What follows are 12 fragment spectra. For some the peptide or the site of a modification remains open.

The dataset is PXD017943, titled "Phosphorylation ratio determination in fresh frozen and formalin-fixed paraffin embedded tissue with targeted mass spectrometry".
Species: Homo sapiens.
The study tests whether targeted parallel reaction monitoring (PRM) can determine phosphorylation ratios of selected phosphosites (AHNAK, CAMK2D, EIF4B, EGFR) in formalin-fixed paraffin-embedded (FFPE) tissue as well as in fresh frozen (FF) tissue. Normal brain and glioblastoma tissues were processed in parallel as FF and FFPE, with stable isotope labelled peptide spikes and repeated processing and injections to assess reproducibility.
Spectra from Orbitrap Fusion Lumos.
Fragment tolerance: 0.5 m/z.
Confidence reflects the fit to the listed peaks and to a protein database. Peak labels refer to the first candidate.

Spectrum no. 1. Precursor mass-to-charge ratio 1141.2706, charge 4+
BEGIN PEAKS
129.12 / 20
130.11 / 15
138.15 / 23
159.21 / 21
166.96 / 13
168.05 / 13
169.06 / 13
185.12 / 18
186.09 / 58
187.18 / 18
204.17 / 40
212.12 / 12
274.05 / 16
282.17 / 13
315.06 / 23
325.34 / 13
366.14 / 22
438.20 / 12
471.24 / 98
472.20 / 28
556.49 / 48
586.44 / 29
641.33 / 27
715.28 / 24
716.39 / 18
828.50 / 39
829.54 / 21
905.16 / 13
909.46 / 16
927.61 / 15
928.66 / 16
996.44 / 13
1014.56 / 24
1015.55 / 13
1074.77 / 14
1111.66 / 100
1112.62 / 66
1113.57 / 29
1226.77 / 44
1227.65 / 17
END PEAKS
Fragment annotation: nothing assigned
Candidate peptides: unassigned

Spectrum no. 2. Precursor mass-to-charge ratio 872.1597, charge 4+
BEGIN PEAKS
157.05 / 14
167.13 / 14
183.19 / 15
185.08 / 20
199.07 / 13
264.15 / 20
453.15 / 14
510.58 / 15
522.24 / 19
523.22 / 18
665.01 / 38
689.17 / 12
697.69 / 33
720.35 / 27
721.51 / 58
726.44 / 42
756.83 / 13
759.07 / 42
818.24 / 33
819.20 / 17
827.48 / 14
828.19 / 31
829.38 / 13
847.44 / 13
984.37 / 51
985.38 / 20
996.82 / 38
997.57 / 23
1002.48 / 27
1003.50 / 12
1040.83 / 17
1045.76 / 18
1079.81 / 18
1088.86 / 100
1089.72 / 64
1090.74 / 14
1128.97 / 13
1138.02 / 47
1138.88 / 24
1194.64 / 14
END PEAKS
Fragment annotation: nothing assigned
Candidate peptides: unidentified

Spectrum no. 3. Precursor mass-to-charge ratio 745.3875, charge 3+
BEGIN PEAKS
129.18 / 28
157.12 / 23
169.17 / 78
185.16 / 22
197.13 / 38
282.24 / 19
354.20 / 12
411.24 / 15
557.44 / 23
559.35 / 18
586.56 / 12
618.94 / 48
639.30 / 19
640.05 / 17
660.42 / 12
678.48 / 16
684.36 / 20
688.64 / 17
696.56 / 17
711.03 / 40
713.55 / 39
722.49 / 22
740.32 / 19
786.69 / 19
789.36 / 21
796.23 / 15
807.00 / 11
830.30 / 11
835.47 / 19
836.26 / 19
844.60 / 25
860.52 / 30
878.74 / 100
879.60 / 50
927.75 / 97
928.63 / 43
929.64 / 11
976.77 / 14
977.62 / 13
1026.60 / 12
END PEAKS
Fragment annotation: nothing assigned
Candidate peptides: unassigned

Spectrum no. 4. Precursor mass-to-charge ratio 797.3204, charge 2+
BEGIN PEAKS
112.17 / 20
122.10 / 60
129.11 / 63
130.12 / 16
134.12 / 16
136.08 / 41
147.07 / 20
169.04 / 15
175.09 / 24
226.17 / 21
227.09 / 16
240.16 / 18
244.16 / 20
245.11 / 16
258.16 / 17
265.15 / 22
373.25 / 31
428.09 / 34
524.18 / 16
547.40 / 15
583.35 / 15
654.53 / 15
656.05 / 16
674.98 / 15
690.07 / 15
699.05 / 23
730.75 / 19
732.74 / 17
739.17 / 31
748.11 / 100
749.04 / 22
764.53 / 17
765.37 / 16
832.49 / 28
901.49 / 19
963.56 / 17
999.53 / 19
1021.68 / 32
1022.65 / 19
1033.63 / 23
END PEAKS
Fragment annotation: nothing assigned
Candidate peptides: no confident match

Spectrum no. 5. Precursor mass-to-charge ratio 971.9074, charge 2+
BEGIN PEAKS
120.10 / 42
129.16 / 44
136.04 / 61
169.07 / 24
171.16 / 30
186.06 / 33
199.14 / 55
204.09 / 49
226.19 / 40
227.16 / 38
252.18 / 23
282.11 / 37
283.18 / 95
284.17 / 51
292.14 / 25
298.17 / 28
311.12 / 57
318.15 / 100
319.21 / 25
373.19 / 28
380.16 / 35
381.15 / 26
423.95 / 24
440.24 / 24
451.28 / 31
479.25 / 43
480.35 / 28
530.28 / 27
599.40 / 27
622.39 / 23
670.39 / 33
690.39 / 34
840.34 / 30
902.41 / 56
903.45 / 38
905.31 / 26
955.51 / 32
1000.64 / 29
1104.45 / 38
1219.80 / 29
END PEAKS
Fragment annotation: nothing assigned
Candidate peptides: not identified

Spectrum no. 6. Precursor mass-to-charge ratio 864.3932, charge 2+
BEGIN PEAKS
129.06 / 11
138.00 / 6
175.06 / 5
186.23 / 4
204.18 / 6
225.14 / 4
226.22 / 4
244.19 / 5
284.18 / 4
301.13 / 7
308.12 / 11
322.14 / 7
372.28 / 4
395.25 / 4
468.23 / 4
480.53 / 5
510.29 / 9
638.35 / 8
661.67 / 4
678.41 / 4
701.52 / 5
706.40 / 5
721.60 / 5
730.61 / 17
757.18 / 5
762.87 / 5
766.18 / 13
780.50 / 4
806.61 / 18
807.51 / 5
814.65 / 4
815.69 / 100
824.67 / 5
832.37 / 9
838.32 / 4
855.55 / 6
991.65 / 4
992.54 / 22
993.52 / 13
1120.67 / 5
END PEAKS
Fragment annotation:
  175.06 y1 +R
  322.14 y2 +F
  308.12 b3 +VAH
  395.25 b4 +S
  510.29 b5 +D
  638.35 b6 +K
  832.37 y7-NH3
  838.32 y8-H3PO4
  992.54 y10-H3PO4
  1120.67 y11-H3PO4
  730.61 y14-H3PO4++
  766.18 y15-H3PO4++
  815.69 prec-H3PO4++
  855.55 prec-H2O++
Candidate peptides:
- VAHSDKPGSTS[Phospho]TASFR, 0.35
- VAHSDKPGST[Phospho]STASFR, 0.20
- VAHSDKPGS[Phospho]TSTASFR, 0.20
- VAHSDKPGSTST[Phospho]ASFR, 0.15
Taxon: Homo sapiens

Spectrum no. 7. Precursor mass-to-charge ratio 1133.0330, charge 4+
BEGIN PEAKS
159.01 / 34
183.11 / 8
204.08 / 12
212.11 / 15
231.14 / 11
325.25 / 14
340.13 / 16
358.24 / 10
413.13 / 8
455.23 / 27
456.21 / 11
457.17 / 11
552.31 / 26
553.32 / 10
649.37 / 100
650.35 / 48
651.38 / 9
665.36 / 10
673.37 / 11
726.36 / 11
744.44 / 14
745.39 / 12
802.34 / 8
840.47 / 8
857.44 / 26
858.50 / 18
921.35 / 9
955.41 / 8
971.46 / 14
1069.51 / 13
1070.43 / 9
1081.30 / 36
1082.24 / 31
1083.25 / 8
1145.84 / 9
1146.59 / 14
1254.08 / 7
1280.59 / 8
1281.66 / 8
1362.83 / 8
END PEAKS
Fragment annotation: nothing assigned
Candidate peptides: unknown

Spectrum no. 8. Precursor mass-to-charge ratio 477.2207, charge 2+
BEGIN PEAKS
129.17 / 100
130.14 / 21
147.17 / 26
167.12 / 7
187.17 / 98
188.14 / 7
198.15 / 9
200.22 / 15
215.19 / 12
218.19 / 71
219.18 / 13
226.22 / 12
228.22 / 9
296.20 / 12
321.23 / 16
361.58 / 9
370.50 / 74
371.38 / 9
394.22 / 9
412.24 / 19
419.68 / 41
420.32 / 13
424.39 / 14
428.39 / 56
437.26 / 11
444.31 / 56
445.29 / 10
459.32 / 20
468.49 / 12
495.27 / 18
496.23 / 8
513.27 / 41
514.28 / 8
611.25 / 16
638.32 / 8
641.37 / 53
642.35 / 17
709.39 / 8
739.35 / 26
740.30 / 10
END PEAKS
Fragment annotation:
  147.17 y1 +K
  739.35 y6
  370.50 y6++
  419.68 y7++ +V
  215.19 b2 +DV
  129.17 y1-H2O
  641.37 y6-H3PO4
  709.39 b7-H3PO4
  187.17 a2
  428.39 prec-H3PO4++
  468.49 prec-H2O++
  740.30 y6 isotope
Candidate peptides:
- DVPNT[Phospho]LSK, 0.80
- DVPNTLS[Phospho]K, 0.15

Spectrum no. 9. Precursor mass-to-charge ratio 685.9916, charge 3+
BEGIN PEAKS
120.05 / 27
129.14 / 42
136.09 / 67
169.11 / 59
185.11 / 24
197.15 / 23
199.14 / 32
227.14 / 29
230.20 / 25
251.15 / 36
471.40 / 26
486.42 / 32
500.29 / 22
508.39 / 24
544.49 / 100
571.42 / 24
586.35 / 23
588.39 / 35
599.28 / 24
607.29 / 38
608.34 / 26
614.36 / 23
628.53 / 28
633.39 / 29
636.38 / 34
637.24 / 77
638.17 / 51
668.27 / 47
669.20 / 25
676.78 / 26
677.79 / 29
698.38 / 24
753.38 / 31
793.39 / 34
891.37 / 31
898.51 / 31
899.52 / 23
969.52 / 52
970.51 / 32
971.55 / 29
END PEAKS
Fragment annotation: nothing assigned
Candidate peptides: no peptide assigned

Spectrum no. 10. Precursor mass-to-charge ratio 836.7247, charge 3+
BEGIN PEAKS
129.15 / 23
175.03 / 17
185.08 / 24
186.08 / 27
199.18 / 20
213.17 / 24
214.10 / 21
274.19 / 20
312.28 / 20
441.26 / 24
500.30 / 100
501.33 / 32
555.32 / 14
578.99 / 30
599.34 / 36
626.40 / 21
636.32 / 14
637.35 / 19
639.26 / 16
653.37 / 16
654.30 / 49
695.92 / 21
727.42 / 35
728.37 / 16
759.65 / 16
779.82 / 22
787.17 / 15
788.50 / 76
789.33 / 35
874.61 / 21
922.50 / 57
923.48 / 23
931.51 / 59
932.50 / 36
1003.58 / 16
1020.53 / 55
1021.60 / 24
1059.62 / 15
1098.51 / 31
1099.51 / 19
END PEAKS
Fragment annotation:
  175.03 y1 +R
  274.19 y2 +V
  500.30 y4 +PE
  599.34 y5 +V
  727.42 y6 +Q
  874.61 y7 +F
  931.51 y8 +G
  1059.62 y10 +GA
  578.99 y11++ +P
  213.17 b2 +VI
  653.37 b6
  1098.51 b10
  185.08 a2
  501.33 y4 isotope
  728.37 y6 isotope
  932.50 y8 isotope
  1099.51 b10 isotope
Candidate peptides:
- VITTHTSGWDSS[Phospho]PGAGFQVPEVR, 0.65
- VITTHTSGWDS[Phospho]SPGAGFQVPEVR, 0.25
- VITTHTS[Phospho]GWDSSPGAGFQVPEVR, 0.05
Taxon: Homo sapiens

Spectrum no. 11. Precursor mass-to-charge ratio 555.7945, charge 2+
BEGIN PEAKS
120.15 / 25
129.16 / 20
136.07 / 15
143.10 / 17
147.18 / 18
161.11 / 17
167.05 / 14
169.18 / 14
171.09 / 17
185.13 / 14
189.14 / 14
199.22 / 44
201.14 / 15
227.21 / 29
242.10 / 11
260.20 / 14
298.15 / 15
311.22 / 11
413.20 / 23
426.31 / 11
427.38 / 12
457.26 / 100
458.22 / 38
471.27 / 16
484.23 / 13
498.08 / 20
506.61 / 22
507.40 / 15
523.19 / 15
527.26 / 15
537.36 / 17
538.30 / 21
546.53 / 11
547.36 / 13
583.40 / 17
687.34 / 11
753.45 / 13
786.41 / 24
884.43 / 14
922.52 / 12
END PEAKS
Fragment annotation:
  147.18 y1 +K
  583.40 y5
  426.31 y7++ +TS[Phospho]
  922.52 y8 +A
  189.14 b2 +TS
  129.16 y1-H2O
  171.09 b2-H2O
  527.26 b6-H3PO4
  161.11 a2
  242.10 b3-H2O or y2-H2O
  260.20 y2 or b3
  753.45 b8-H3PO4 or y7-H3PO4
Candidate peptides:
- TSATS[Phospho]PIILK, 0.85
- TSAT[Phospho]SPIILK, 0.15
Mods: phosphorylation on S5; Chemical formula: C46H84N11O18P; Calculated mass: 1109.5733 Da; Taxon: Homo sapiens

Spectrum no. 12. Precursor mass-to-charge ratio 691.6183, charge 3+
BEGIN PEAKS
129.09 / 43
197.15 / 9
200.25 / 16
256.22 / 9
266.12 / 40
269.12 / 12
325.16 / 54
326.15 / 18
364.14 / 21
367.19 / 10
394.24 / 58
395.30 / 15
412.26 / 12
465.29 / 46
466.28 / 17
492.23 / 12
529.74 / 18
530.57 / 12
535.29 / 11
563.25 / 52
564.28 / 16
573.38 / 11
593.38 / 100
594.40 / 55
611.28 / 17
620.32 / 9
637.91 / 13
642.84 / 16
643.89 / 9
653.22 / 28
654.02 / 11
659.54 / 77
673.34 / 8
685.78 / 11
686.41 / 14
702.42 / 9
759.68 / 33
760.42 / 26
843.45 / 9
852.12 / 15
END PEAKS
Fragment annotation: nothing assigned
Candidate peptides: no confident match